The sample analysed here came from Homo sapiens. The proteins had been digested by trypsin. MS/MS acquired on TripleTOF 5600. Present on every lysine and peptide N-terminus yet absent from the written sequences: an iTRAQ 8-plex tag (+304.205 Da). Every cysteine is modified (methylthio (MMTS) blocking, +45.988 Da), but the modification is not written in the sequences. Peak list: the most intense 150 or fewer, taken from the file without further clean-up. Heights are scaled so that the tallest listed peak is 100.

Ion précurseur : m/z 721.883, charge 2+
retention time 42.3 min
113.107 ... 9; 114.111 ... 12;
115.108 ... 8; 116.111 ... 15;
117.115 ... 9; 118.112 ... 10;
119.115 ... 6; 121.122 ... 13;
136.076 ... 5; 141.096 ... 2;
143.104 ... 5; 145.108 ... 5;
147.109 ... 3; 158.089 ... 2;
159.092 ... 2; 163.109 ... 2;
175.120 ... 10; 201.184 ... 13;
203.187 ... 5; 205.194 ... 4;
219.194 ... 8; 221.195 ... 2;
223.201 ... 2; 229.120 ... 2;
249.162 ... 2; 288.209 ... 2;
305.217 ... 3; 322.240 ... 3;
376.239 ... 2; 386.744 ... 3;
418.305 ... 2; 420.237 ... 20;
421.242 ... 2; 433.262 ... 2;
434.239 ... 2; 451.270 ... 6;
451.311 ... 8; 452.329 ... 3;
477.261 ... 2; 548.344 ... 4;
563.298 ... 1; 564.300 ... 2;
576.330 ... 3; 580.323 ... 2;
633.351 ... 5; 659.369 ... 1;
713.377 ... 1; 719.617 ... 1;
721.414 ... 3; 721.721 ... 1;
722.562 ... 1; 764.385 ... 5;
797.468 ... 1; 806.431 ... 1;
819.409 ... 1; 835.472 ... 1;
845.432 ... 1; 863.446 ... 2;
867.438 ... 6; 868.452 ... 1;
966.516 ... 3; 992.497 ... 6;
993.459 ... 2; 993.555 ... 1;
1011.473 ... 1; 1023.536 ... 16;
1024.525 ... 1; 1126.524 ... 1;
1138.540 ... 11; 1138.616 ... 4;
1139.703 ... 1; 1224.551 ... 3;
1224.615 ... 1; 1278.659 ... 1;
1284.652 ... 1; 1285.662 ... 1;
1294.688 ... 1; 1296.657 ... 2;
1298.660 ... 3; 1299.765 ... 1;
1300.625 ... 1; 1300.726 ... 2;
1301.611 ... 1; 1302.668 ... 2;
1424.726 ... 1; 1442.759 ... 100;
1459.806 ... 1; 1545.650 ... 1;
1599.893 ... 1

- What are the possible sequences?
  DGVGMVEYLR [99%]

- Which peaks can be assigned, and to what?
  113.107 (tag reporter), 114.111 (tag reporter), 115.108 (tag reporter), 116.111 (tag reporter), 117.115 (tag reporter), 118.112 (tag reporter), 119.115 (tag reporter), 121.122 (tag reporter), 136.076 (Imm-Y), 175.120 (y1), 420.237 (b1), 421.242 (b1 isotope), 434.239 (y3-NH3), 451.270 (y3), 477.261 (b2), 548.344 (a3), 576.330 (b3), 633.351 (b4), 713.377 (prec-NH3++), 764.385 (b5), 863.446 (b6), 867.438 (y7), 966.516 (y8), 992.497 (b7), 1023.536 (y9), 1442.759 (prec)